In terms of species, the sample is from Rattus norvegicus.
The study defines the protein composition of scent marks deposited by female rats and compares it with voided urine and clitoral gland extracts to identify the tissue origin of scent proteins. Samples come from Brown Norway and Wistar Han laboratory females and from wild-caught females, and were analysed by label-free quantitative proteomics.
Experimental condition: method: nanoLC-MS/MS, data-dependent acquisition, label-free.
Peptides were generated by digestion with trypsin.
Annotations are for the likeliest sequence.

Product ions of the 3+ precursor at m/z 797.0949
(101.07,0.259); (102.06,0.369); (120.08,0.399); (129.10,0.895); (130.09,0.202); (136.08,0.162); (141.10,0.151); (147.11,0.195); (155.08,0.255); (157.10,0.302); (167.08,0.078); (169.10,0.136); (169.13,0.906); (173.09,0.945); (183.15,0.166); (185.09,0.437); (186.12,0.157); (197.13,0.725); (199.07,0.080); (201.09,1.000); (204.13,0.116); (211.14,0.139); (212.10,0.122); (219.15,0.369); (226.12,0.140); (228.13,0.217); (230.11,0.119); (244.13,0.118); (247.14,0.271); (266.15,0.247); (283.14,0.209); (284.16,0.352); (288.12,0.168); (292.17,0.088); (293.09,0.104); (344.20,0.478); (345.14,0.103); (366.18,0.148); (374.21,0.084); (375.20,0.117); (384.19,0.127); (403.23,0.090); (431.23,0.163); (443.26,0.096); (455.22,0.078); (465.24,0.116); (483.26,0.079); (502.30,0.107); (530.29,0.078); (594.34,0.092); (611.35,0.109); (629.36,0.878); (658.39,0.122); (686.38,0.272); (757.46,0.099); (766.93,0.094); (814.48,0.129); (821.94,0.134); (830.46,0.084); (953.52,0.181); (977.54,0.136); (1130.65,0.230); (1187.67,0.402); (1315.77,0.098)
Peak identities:
| m/z | ion |
|---|---|
| 147.11 | y1 |
| 629.36 | y6 |
| 814.48 | y7 |
| 977.54 | y8 |
| 1187.67 | y10 |
| 594.34 | y10(2+) |
| 1315.77 | y11 |
| 658.39 | y11(2+) |
| 830.46 | y14(2+) |
| 953.52 | y16(2+) |
| 201.09 | b2 |
| 288.12 | b3 |
| 129.10 | y1-H2O |
| 130.09 | y1-NH3 |
| 611.35 | y6-H2O |
| 821.94 | y14-NH3(2+) |
| 173.09 | a2 |
| 266.15 | int(SPV-H2O) |
| 283.14 | int(PGQ) |
| 284.16 | int(SPV) |
| 344.20 | int(PVF) |
| 345.14 | int(QTD) |
| 374.21 | int(PIY) |
| 375.20 | int(FVQ) |
| 384.19 | int(PGQT) |
| 431.23 | int(SPVF) |
| 443.26 | int(PVFV) |
| 483.26 | int(PGQTV) |
| 502.30 | int(KPIY) |
| 101.07 | imm. Q |
| 102.06 | imm. E |
| 120.08 | imm. F |
| 136.08 | imm. Y |
Peptide matches: {"AESPVFVQTDKPIYK[+57.0215]PGQTVK": "likely"}
Neutral mass: 2388.263 Da